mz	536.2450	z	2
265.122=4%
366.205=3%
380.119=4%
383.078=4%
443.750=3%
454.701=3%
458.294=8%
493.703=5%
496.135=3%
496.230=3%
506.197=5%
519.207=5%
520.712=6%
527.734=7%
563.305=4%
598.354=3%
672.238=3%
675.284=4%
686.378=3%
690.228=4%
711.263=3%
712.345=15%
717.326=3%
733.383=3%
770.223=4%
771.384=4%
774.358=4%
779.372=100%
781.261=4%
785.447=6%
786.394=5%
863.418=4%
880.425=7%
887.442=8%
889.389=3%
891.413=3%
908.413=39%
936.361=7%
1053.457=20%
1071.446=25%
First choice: unidentified
Observed mass: 1070.475 Da

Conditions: The analysed material came from Periconia digitata. Sample conditions: strain: Y3 (CNCM I-4278); material: mycelium. The enzyme used for digestion was trypsin. Instrument: timsTOF Pro.